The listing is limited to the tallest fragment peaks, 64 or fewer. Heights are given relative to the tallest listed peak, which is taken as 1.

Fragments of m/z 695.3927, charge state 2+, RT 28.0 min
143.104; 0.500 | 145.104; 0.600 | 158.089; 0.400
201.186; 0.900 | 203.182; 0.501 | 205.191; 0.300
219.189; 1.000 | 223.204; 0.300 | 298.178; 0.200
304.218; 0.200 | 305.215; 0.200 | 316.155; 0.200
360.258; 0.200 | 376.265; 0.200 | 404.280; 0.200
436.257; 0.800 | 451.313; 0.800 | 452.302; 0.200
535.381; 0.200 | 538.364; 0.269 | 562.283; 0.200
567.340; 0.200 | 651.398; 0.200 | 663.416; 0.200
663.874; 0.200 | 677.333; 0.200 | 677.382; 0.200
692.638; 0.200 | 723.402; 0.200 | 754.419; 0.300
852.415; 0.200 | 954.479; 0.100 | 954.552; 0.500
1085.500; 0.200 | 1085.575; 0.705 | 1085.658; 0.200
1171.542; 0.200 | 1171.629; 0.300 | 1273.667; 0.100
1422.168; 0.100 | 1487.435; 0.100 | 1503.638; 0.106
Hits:
  [+304.2054]-MVTSESK[+304.2054]: very likely, 95%
Formula: C45[13C]14H104N14[15N]2O19S
Calculated mass: 1388.7795 Da
Error: -6.2 ppm
Intensity explained: 21%
Backbone bonds with an ion: 4 of 6
Species: Homo sapiens
Ions assigned: 305.215 -> tag ion | 436.257 -> b1 | 451.313 -> y1 | 723.402 -> b4 | 754.419 -> y4 | 954.552 -> y6

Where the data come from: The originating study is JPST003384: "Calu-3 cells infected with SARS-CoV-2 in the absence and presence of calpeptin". Species of origin: Homo sapiens. Recorded for this sample: strain: Calu-3; material: cells. Digest: trypsin. The instrument was TripleTOF 5600.